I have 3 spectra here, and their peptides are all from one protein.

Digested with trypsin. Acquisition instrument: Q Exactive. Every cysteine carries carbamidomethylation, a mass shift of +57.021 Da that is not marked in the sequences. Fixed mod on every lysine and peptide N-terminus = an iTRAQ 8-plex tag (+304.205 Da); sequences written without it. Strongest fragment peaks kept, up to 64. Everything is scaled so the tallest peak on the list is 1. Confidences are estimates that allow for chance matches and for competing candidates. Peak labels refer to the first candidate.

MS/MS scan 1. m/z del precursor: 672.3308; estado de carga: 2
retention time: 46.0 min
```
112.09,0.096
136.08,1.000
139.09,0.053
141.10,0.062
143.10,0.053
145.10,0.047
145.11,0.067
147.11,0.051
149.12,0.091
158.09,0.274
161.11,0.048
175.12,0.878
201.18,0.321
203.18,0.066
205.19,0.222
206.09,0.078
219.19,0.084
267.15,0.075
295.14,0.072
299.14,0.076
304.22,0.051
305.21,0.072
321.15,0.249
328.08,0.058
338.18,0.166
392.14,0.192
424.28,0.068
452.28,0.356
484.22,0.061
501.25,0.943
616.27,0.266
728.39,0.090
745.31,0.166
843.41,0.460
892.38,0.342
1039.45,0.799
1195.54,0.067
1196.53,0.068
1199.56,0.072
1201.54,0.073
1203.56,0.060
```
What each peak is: [(175.12, "y1"), (338.18, "y2"), (501.25, "y3"), (616.27, "y4"), (745.31, "y5"), (892.38, "y6"), (452.28, "b1"), (728.39, "b3"), (843.41, "b4"), (158.09, "y1-NH3"), (321.15, "y2-NH3"), (484.22, "y3-NH3"), (424.28, "a1"), (392.14, "int FED"), (112.09, "R-NH3 immonium"), (136.08, "Y immonium"), (305.21, "tag ion")]
First choice: FFEDYYR [high, 99%]

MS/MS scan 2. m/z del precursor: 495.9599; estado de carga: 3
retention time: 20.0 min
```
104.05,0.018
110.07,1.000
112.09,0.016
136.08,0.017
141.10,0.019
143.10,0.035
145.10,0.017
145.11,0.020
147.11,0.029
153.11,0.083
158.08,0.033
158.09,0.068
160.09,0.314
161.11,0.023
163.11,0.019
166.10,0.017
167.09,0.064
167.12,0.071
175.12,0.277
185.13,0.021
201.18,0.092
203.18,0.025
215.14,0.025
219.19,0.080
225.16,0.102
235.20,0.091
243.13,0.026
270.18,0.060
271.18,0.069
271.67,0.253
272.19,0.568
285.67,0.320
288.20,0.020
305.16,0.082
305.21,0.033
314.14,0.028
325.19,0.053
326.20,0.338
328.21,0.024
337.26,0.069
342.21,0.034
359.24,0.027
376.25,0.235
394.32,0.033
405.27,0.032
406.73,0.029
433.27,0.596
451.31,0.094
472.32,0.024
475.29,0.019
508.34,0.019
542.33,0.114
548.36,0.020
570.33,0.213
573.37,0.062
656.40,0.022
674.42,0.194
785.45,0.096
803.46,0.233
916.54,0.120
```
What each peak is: [(175.12, "y1"), (288.20, "y2"), (359.24, "y3"), (472.32, "y4"), (573.37, "y5"), (674.42, "y6"), (803.46, "y7"), (916.54, "y8"), (376.25, "b1"), (433.27, "b2"), (570.33, "b3"), (285.67, "b3++"), (342.21, "b4++"), (406.73, "b5++"), (158.09, "y1-NH3"), (656.40, "y6-H2O"), (785.45, "y7-H2O"), (405.27, "a2"), (542.33, "a3"), (185.13, "int LA"), (215.14, "int TL"), (243.13, "int IE"), (110.07, "H immonium"), (112.09, "R-NH3 immonium"), (305.21, "tag ion")]
First choice: AGHIETTLALR [high, 99%]

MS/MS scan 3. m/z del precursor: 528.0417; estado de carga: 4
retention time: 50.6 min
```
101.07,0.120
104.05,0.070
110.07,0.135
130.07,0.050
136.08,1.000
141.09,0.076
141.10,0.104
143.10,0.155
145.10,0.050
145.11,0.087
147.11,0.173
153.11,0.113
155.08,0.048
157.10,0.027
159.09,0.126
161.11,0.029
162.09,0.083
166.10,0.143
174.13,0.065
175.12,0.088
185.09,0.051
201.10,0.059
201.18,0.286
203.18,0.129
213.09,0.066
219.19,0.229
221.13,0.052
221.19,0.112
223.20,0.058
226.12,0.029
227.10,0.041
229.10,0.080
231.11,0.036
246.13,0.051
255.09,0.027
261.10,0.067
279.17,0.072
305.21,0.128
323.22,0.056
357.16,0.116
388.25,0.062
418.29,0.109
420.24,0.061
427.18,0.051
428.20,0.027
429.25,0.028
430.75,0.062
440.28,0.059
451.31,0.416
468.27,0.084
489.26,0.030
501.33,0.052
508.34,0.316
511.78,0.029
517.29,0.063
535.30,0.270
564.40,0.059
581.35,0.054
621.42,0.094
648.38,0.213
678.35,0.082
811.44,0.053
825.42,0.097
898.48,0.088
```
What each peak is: [(451.31, "y1"), (508.34, "y2"), (621.42, "y3"), (535.30, "b2"), (648.38, "b3"), (811.44, "b4"), (898.48, "b5"), (517.29, "b2-H2O"), (357.16, "int PMQ"), (428.20, "int PMQA"), (101.07, "Q immonium"), (104.05, "M immonium"), (136.08, "Y immonium"), (305.21, "tag ion")]
First choice: TELYSPMQAYLGK [high, 99%]

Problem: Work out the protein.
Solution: Aminopeptidase (G8FZR0).

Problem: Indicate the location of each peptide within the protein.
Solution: FFEDYYR (314-320), AGHIETTLALR (657-667), TELYSPMQAYLGK (698-710).

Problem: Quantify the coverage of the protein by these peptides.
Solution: 31 out of 892 residues (3%).